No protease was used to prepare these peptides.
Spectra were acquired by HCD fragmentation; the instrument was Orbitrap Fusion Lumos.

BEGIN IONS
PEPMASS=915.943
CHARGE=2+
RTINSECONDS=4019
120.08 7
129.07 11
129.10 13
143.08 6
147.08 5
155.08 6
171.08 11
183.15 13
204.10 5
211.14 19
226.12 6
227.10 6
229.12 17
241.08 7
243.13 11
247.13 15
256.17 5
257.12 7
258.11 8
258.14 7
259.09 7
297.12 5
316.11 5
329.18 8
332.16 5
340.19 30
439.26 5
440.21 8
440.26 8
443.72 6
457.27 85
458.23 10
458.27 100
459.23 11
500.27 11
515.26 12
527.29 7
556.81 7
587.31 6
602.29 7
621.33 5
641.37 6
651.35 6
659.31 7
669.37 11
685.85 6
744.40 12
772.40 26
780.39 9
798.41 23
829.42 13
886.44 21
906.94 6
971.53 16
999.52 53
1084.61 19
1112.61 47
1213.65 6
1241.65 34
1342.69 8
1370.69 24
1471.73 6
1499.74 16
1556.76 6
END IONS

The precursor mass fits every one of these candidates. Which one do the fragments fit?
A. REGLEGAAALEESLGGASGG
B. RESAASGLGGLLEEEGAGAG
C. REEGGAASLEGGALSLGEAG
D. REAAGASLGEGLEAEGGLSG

Answer: B

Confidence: firm
Peak assignments: 147.08 [y2]; 204.10 [y3]; 332.16 [y5]; 515.26 [b5]; 602.29 [b6]; 659.31 [b7]; 772.40 [b8]; 829.42 [b9]; 886.44 [b10]; 443.72 [b10++]; 999.52 [b11]; 500.27 [b11++]; 1112.61 [b12]; 556.81 [b12++]; 1241.65 [b13]; 621.33 [b13++]; 1370.69 [b14]; 685.85 [b14++]; 1499.74 [b15]; 1556.76 [b16]; 129.07 [y2-H2O]; 257.12 [y4-H2O]; 744.40 [a8]; 971.53 [a11]; 1084.61 [a12]; 1213.65 [a13]; 1471.73 [a15]; 906.94 [parent-H2O++]; 258.11 [internal EGA]; 258.14 [internal SGL]; 316.11 [internal EEG]; 329.18 [internal ASGL]